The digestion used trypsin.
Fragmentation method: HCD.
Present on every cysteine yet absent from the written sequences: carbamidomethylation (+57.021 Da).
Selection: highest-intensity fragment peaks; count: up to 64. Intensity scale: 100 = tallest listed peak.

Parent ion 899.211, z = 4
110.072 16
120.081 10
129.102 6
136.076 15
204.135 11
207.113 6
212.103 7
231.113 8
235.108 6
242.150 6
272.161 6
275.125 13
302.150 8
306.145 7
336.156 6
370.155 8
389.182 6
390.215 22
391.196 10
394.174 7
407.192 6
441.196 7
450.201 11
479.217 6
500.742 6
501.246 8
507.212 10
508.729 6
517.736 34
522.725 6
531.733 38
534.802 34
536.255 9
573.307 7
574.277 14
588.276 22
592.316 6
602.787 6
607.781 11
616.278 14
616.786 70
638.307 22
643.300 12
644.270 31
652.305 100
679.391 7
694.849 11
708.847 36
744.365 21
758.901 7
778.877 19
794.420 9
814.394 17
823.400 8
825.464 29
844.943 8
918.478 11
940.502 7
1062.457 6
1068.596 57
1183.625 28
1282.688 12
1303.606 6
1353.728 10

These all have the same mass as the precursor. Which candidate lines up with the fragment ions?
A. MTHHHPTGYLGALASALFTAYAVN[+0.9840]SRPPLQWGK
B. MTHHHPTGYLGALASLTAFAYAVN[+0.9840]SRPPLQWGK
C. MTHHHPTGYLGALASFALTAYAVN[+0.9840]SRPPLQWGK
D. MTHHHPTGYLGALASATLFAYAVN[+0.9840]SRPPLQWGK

The answer is A, MTHHHPTGYLGALASALFTAYAVN[+0.9840]SRPPLQWGK. b and y ions matched: 26 for A, 23 for B, 24 for C and 24 for D.

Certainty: very strong, 99%
Assigned peaks:
m/z 110.072: immonium H
m/z 120.081: immonium F
m/z 129.102: y(1)-H2O
m/z 136.076: immonium Y
m/z 204.135: y(2)
m/z 207.113: internal-AY-CO
m/z 235.108: internal-AY
m/z 242.150: internal-LQ
m/z 272.161: internal-LAS
m/z 275.125: internal-HH
m/z 306.145: internal-AYA
m/z 336.156: internal-TAY
m/z 370.155: b(3)
m/z 390.215: y(3)
m/z 391.196: internal-GYLG
m/z 407.192: internal-TAYA
m/z 441.196: b(8)-H2O++
m/z 450.201: b(8)++
m/z 479.217: a(4)
m/z 501.246: y(4)-NH3
m/z 507.212: b(4)
m/z 522.725: b(9)-H2O++
m/z 531.733: b(9)++
m/z 534.802: y(9)++
m/z 588.276: b(10)++
m/z 592.316: y(10)++
m/z 607.781: b(11)-H2O++
m/z 616.278: a(5)
m/z 616.786: b(11)++
m/z 643.300: b(12)-H2O++
m/z 644.270: b(5)
m/z 652.305: b(12)++
m/z 708.847: b(13)++
m/z 744.365: b(14)++
m/z 758.901: y(13)++
m/z 778.877: b(15)-H2O++
m/z 794.420: y(14)++
m/z 814.394: b(16)-H2O++
m/z 823.400: b(16)++
m/z 825.464: y(7)
m/z 844.943: y(15)++
m/z 918.478: y(16)++
m/z 1062.457: b(9)
m/z 1068.596: y(9)
m/z 1183.625: y(10)
m/z 1282.688: y(11)
m/z 1303.606: b(12)
m/z 1353.728: y(12)